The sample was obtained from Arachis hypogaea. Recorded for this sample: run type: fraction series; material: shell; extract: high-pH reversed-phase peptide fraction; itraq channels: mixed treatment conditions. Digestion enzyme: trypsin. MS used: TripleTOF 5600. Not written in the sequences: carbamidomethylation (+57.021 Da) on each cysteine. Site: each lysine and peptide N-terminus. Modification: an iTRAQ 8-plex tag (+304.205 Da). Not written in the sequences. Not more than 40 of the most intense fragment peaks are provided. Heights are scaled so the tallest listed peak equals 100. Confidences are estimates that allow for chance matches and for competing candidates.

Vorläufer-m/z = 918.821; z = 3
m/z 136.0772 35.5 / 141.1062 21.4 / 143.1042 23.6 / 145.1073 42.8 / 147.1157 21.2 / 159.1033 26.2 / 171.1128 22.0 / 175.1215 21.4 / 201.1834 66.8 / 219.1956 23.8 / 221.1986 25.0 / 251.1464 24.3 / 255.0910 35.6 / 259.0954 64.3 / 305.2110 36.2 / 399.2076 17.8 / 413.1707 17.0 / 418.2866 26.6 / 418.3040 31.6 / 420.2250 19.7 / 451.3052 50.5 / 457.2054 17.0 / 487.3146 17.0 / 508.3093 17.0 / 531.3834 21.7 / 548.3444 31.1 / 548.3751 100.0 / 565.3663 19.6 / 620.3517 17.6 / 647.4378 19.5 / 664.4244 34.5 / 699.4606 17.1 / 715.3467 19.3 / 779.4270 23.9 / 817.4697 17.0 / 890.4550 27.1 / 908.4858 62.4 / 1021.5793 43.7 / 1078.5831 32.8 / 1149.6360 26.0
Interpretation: IFVDELGAQENSLLNCVPK, 90%
Modifications: only the fixed ones
Elemental formula: C108[13C]14H200N30[15N]2O37S
Intensity explained: 33%
From protein: phosphoglucomutase (alpha-D-glucose-1,6-bisphosphate-dependent) (Ahy_A05g022320, A0A444Z2W0)
Position in protein: 241-259
Organism: Arachis hypogaea
Order not shown by the fragments: D4-E5, Q9-C16, P18-K19
Assignments: tag ion (305.21); b(1) (418.30); y(2) (548.38); b(2) (565.37); y(3) (647.44); b(3) (664.42); b(5) (908.49); b(6) (1021.58); b(7) (1078.58); b(8) (1149.64)